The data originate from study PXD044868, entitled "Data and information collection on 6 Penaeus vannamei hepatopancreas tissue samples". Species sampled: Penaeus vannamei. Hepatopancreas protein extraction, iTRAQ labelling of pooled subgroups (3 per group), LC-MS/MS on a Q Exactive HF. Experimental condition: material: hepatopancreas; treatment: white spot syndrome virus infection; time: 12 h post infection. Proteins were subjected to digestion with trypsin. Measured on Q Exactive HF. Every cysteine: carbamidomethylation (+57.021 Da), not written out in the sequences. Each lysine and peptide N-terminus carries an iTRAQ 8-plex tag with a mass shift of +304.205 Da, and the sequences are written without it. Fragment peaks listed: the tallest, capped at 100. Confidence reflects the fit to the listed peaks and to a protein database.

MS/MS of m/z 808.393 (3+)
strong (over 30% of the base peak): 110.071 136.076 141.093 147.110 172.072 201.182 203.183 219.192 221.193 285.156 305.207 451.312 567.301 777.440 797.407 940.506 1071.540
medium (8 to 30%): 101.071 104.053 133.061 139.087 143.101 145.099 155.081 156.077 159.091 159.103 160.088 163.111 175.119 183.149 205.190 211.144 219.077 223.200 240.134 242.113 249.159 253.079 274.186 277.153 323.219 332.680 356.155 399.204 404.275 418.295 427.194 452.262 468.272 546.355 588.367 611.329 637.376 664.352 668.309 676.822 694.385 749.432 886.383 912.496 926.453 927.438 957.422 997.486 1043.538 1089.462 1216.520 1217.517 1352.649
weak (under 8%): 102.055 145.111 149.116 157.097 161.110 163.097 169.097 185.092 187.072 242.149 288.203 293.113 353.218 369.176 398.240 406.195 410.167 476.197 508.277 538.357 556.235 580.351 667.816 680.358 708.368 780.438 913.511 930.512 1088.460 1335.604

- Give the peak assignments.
  y1 +K at 451.312 | y2 +E at 580.351 | y3 +G at 637.376 | y4 +C at 797.407 | y4^2 at 399.204 | y5 +E at 926.453 | y6 +A at 997.486 | y10 at 1352.649 | y10^2 at 676.822 | b2 +FD at 567.301 | b3 +P at 664.352 | b4 +L at 777.440 | b5 +Y at 940.506 | b6 +M at 1071.540 | y10-NH3 at 1335.604 | y10-H2O^2 at 667.816 | y10-NH3^2 at 668.309 | int PGS at 242.113 | int PGSN at 356.155 | int PGSNA at 427.194 | int PGSNAE at 556.235 | imm E at 102.055 | imm M at 104.053 | imm Y at 136.076

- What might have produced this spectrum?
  {"FDPLYMPGSNAECGEK": 0.99}

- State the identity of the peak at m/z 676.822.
  The ion y10^2 gives the peak at m/z 676.822; it corresponds to the last 10 residues (PGSNAECGEK), charge 2+.

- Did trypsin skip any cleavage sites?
  No missed sites.